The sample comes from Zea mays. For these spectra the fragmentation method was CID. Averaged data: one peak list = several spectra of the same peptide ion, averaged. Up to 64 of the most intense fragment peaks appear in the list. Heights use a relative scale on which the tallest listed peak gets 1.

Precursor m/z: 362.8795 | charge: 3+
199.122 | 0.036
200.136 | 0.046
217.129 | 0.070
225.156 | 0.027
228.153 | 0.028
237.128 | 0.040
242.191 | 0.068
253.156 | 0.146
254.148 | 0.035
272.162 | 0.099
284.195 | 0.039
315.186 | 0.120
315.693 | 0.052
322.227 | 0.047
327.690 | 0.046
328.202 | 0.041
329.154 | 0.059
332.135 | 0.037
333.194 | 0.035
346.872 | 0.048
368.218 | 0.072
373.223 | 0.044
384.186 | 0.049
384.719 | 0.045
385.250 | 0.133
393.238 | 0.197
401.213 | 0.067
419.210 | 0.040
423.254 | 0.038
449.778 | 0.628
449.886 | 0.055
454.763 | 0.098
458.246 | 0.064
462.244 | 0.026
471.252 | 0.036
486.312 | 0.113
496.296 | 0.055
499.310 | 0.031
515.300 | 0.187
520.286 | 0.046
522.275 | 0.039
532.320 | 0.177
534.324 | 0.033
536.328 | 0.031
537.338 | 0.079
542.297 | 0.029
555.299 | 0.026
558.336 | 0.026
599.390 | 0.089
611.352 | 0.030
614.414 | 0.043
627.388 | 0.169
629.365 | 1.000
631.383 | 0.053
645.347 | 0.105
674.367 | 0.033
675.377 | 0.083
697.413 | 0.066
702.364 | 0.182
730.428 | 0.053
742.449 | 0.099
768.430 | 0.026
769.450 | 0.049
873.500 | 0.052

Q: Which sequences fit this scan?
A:
* GMLRPFLPR (0.99)

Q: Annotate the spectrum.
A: y2 = 272.162 | y3 = 385.250 | y4 = 532.320 | y5 = 629.365 | y5²⁺ = 315.186 | y6²⁺ = 393.238 | y7²⁺ = 449.778 | y8²⁺ = 515.300 | b4 = 458.246 | b5 = 555.299 | b6 = 702.364 | y3-NH3 = 368.218 | y6-NH3 = 768.430 | y6-NH3²⁺ = 384.719 | a6 = 674.367 | y5²⁺ 13C = 315.693

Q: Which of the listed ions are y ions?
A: y2, y3, y4, y5, y6, y7 and y8.

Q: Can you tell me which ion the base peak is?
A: You are looking at y5 at m/z 629.365, which corresponds to the last 5 residues (PFLPR), charge 1+.

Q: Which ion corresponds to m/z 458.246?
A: Ion b4 is the peak at m/z 458.246: the first 4 residues (GMLR), charge 1+.

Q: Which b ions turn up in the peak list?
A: b4, b5 and b6.